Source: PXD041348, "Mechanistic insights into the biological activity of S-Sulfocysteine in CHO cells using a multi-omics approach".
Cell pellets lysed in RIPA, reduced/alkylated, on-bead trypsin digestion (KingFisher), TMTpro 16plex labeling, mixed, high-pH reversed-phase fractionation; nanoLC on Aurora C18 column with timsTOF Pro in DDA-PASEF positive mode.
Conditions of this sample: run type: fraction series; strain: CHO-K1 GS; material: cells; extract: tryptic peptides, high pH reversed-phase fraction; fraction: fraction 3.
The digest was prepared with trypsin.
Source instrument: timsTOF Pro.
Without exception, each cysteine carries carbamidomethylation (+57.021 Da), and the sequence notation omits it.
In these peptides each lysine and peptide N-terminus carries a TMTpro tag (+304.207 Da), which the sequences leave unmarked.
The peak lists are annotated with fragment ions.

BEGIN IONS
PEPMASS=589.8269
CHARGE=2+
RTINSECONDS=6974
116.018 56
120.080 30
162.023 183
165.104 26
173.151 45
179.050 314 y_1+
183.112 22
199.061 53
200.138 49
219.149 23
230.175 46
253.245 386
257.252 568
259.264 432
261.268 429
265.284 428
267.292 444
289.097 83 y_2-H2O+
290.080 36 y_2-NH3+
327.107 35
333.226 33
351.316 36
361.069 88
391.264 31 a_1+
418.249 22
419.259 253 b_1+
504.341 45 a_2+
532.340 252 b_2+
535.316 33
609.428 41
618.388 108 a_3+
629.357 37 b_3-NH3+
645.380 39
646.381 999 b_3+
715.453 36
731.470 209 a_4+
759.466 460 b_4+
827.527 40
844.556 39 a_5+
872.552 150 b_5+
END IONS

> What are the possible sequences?
NLNLLQC
Confidence in the match: 0.98

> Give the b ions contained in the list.
b1, b2, b3, b4 and b5.

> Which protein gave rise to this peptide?
NADH-ubiquinone oxidoreductase chain 4L (NADH4L, Q27PP7), residues 92 to 98.